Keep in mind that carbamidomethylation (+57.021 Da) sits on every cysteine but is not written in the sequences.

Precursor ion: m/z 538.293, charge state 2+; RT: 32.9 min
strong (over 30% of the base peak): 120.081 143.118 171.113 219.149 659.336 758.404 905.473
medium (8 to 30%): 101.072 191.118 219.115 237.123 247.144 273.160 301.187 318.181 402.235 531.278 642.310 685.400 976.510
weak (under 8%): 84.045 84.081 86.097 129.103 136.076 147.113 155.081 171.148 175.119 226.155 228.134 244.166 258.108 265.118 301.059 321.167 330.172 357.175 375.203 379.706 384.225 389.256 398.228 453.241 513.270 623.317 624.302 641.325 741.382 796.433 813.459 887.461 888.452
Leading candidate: VAFVQETGPK, confident, 99%
Elemental formula: C49H78N12O15 | Explained intensity: 91% | Cleavages seen: 9 of 9 | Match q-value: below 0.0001 | From protein: Tol-Pal system protein TolB (tolB, A1AZV4) | Residues: 192-201 | Protein's organism: Paracoccus denitrificans | Measured neutral mass: 1074.571 Da | Residues whose order the peaks leave open: none
Explained peaks: 84.05 is imm. E-H2O, 84.08 is imm. K-NH3, 101.07 is imm. Q, 120.08 is imm. F, 129.10 is y(1)-H2O, 143.12 is a(2), 147.11 is y(1), 155.08 is int. GP, 171.11 is b(2), 191.12 is int. AF-CO, 219.12 is int. AF, 219.15 is int. FV-CO, 226.16 is y(2)-H2O, 228.13 is int. VQ, 244.17 is y(2), 247.14 is int. FV, 258.11 is int. QE, 301.19 is y(3), 318.18 is b(3), 321.17 is y(6)-H2O²⁺, 330.17 is y(6)²⁺, 357.18 is int. VQE, 375.20 is int. FVQ, 379.71 is y(7)²⁺, 384.23 is y(4)-H2O, 402.24 is y(4), 453.24 is y(8)²⁺, 513.27 is y(5)-H2O, 531.28 is y(5), 641.33 is y(6)-H2O, 642.31 is y(6)-NH3, 659.34 is y(6), 741.38 is y(7)-NH3, 758.40 is y(7), 887.46 is y(8)-H2O, 888.45 is y(8)-NH3, 905.47 is y(8), 976.51 is y(9)

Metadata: The sample was obtained from Paracoccus denitrificans PD1222. Experimental condition: strain: PD1222; material: cells; time: mid-exponential phase; extract: SDS lysate, tryptic peptides (SP3). The peptides result from digestion with trypsin. Instrument | Q Exactive.